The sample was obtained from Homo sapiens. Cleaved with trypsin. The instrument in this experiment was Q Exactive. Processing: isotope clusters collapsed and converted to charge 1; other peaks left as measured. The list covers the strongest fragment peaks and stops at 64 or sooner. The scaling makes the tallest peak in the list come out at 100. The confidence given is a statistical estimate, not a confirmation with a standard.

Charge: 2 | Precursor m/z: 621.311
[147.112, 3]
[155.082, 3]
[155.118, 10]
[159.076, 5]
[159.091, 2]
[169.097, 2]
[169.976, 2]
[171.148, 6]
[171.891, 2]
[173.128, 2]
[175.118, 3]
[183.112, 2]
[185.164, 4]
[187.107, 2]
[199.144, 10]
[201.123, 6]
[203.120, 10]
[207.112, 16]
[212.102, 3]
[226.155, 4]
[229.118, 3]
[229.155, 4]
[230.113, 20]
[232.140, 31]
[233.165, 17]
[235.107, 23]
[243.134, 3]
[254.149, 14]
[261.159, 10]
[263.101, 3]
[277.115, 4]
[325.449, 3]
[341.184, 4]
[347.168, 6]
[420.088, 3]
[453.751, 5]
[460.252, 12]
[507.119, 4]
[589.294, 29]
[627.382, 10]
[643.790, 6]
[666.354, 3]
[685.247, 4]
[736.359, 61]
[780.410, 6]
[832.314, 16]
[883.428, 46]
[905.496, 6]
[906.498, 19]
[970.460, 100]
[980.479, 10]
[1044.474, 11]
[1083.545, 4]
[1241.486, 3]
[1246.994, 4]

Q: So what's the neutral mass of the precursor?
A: A neutral mass of 1240.607 Da follows from (m/z − 1.00728) × 2.

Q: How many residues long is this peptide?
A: Residue count: 11.

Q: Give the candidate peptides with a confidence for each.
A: GTISFFEIDGR 0.99

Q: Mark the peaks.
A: 159.076 b(2); 173.128 int IS-28; 175.118 y(1); 183.112 int IS-18; 201.123 int IS; 207.112 int SF-28; 229.118 int ID; 232.140 y(2); 235.107 int SF; 243.134 int EI; 254.149 b(3)-18; 341.184 b(4)-18; 347.168 y(3); 460.252 y(4); 589.294 y(5); 736.359 y(6); 883.428 y(7); 970.460 y(8); 1083.545 y(9)

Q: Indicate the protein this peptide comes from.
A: Histone acetyltransferase KAT5 (KAT5, Q92993), residues 297 to 307.

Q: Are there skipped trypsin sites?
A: Count: 0.

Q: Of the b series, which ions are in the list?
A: b2.

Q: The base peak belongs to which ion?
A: m/z 970.460: y(8), the last 8 residues (SFFEIDGR), charge 1+.